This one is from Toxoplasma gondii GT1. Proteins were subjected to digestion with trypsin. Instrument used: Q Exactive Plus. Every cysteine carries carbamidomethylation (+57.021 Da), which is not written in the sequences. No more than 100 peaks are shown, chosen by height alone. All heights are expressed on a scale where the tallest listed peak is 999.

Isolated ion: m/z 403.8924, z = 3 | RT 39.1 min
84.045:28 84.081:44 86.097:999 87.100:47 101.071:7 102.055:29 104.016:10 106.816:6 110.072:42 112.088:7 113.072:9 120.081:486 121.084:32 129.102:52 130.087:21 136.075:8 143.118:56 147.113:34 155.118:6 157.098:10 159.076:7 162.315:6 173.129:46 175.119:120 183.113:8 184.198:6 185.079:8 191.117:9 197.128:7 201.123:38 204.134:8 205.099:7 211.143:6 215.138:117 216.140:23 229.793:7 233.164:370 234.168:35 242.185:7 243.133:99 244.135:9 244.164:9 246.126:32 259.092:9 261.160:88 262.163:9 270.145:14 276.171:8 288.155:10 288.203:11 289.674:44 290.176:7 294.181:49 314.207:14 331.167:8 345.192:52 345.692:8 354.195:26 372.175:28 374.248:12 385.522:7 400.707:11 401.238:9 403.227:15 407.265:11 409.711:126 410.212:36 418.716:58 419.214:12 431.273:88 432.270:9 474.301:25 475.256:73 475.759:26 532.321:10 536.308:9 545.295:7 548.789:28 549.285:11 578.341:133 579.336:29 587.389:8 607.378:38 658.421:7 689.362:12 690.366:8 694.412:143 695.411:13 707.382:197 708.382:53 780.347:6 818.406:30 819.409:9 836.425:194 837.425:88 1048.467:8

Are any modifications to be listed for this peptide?
No, there is none to report.

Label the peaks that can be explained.
y1 +R (175.119), y4 +GAK (431.273), y5 +F (578.341), y5²⁺ (289.674), y6 +E (707.382), y6²⁺ (354.195), y7²⁺ +E (418.716), y8²⁺ +I (475.256), y9²⁺ +F (548.789), b2 +LF (261.160), b7 (836.425), y6-H2O²⁺ (345.192), y7-H2O²⁺ (409.711), b7-H2O (818.406), a2 (233.164), internal FG (205.099), internal IE-CO (215.138), internal IE (243.133), internal EE (259.092), internal IEE (372.175), immonium E-H2O (84.045), immonium K-NH3 (84.081), immonium L/I (86.097), immonium E (102.055), immonium R-NH3 (112.088), immonium F (120.081), immonium L/I+i (87.100), immonium F+i (121.084), internal IE-CO+i (216.140), a2+i (234.168), internal IE+i (244.135), b2+i (262.163), y5²⁺+i (290.176), y6-H2O²⁺+i (345.692), y7-H2O²⁺+i (410.212), y7²⁺+i (419.214), y8²⁺+i (475.759), y9²⁺+i (549.285), y6+i (708.382), b7-H2O+i (819.409), b7+i (837.425)

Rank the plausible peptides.
- LFIEEFGAKR, high, 99%

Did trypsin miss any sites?
1 (after K9).